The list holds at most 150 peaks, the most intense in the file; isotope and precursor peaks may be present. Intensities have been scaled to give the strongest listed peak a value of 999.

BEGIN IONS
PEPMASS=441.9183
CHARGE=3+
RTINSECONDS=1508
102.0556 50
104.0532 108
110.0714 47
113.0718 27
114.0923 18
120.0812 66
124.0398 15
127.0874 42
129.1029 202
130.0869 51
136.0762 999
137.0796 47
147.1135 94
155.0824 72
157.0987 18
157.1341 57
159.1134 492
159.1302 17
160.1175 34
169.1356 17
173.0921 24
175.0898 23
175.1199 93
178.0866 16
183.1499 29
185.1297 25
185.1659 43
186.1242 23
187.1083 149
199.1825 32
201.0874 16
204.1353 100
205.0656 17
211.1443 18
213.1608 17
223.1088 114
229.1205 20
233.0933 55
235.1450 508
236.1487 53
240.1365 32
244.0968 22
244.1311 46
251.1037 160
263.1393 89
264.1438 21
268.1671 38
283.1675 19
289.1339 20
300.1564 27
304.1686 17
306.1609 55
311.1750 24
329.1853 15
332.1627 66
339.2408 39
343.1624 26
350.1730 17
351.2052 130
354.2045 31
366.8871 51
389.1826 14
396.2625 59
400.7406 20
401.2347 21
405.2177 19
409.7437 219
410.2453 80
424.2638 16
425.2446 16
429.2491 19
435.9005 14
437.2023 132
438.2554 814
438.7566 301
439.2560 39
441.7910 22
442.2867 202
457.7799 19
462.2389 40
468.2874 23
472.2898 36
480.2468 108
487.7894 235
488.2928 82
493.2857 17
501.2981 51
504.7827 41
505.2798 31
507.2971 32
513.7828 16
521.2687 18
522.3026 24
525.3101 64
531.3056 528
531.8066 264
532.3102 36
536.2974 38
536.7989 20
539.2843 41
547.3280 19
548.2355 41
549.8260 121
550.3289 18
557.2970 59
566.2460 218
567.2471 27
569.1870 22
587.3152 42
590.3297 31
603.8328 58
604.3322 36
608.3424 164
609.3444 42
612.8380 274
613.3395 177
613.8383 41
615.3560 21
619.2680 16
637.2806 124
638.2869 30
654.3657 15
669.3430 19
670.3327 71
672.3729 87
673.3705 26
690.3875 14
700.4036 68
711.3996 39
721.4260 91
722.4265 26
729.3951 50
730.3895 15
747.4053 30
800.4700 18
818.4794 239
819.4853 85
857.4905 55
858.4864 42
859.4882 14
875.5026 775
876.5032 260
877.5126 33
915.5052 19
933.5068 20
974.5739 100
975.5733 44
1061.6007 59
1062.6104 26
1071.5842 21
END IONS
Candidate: VYSVGPLKEFGK
Probability correct: 99%
PTMs: none; Formula: C63H98N14O17; Calculated monoisotopic mass: 1322.7234 Da; Share of listed intensity explained: 72%; Cleavages seen: 11 of 11; Source protein: Small ribosomal subunit protein uS2 (rps2, Q6LZG2); Position in protein: 75-86; Taxon: Methanococcus maripaludis; Order taken from the database: none
Ion assignments:
136.0762 imm Y
438.2554 y8++
875.5026 y8
531.3056 y10++
235.1450 a2
438.7566 y8++ isotope
612.8380 y11++
531.8066 y10++ isotope
876.5032 y8 isotope
818.4794 y7
487.7894 y9++
409.7437 y7++
129.1029 y1-H2O
613.3395 y11++ isotope
608.3424 y5
251.1037 int. YS
187.1083 y2-NH3
351.2052 y3
223.1088 int. YS-CO
480.2468 y4
204.1353 y2
974.5739 y9
147.1135 y1
721.4260 y6
263.1393 b2
672.3729 int. PLKEFG
819.4853 y7 isotope
488.2928 y9++ isotope
410.2453 y7++ isotope
155.0824 int. GP
120.0812 imm F
332.1627 b3-H2O
396.2625 int. GPLK
1061.6007 y10
603.8328 y11-H2O++
233.0933 int. YS-H2O
857.4905 y8-H2O
236.1487 a2 isotope
130.0869 y1-NH3
102.0556 imm E
137.0796 imm Y isotope
244.1311 int. SVG
975.5733 y9 isotope
609.3444 y5 isotope
127.0874 int. GP-CO
858.4864 y8-H2O isotope
613.8383 y11++ 2nd isotope
462.2389 y4-H2O
439.2560 y8++ 2nd isotope
339.2408 int. PLK
268.1671 int. GPL
532.3102 y10++ 2nd isotope
604.3322 y11-H2O++ isotope
877.5126 y8 2nd isotope
590.3297 y5-H2O
183.1499 int. PL-CO
722.4265 y6 isotope
673.3705 int. PLKEFG isotope
1062.6104 y10 isotope
522.3026 y10-H2O++
186.1242 y2-H2O
468.2874 int. PLKE
615.3560 int. PLKEF
264.1438 b2 isotope
401.2347 y7-NH3++
400.7406 y7-H2O++
429.2491 y8-H2O++
405.2177 int. KEF
157.0987 int. VG
211.1443 int. PL
800.4700 y7-H2O
350.1730 b3
859.4882 y8-H2O 2nd isotope
Probably co-isolated: EKALDMAEMMR, charge 3, m/z 442.21; its peaks: y1 175.1199, y2 306.1609, b3 329.1853, y3 437.2023, b5 557.2970, y4 566.2460, y5 637.2806

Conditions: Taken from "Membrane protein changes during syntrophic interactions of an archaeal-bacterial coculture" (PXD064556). The study covers Nitratidesulfovibrio vulgaris str. Hildenborough and Methanococcus maripaludis S2. Peptides were produced with trypsin as the protease. The measurements used Orbitrap Exploris 480 as the mass spectrometer and HCD for fragmentation.